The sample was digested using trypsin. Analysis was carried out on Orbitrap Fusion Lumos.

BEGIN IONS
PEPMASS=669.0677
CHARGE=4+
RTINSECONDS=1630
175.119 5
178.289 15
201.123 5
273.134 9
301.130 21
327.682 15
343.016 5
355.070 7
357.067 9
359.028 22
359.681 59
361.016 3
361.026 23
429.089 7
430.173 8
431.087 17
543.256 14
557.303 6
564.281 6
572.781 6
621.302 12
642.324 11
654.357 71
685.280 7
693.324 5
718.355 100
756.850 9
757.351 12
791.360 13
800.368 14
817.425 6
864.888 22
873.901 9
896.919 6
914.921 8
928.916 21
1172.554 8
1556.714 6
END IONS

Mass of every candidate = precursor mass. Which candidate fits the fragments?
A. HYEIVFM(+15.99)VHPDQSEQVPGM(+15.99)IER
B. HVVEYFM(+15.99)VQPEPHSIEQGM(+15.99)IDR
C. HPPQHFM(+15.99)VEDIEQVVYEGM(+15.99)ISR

A; HYEIVFM(+15.99)VHPDQSEQVPGM(+15.99)IER. Matched b and y ion counts: 15 for A, 1 for B and 1 for C.

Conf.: high
Identified fragments: 175.119 (y(1)), 273.134 (a(2)), 301.130 (b(2)), 327.682 (y(6)-CH4SO++), 359.681 (y(6)++), 430.173 (b(3)), 543.256 (b(4)), 557.303 (y(5)-CH4SO), 564.281 (y(4)), 621.302 (y(5)), 642.324 (b(5)), 654.357 (y(6)-CH4SO), 685.280 (PDQSEQ internal), 718.355 (y(6)), 756.850 (b(12)++), 757.351 (b(12)++ 13C), 791.360 (b(13)-H2O++), 800.368 (b(13)++), 817.425 (y(7)), 864.888 (b(14)++), 928.916 (b(15)++), 1172.554 (b(9))